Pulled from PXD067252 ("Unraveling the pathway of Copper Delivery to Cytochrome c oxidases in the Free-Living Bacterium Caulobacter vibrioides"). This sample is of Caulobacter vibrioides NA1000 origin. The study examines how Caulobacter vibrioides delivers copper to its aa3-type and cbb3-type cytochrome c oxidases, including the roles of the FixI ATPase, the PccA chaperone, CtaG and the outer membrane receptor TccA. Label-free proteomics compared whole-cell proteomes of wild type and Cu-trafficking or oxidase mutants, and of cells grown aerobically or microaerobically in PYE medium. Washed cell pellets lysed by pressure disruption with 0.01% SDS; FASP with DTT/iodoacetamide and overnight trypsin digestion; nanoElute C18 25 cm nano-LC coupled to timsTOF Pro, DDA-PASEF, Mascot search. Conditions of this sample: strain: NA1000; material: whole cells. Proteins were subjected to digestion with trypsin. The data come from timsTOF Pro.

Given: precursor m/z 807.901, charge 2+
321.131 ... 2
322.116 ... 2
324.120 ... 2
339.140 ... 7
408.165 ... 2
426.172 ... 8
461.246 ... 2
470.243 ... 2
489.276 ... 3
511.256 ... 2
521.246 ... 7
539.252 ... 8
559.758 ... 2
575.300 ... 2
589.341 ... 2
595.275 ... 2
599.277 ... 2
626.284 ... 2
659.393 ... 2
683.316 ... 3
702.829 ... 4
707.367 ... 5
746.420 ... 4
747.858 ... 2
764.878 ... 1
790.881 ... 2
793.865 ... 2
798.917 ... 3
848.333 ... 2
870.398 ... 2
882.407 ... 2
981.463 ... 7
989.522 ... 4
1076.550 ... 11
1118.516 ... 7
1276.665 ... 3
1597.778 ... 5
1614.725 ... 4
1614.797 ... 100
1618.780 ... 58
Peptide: SNHSISGWSAVGGTVR (confident)
Modified residues: none; Calculated monoisotopic mass: 1613.7910 Da; Matched intensity: 59%; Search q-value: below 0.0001; Organism: Caulobacter vibrioides; Measured neutral mass: 1613.787 Da
Peak assignments:
- b3-H2O, 321.131
- b3-NH3, 322.116
- b3, 339.140
- b4-H2O, 408.165
- b4, 426.172
- y5, 489.276
- b5-H2O, 521.246
- b5, 539.252
- b6, 626.284
- y7, 659.393
- b7, 683.316
- y14++, 707.367
- y8, 746.420
- y10, 989.522
- y11, 1076.550
- y13, 1276.665
- prec, 1614.797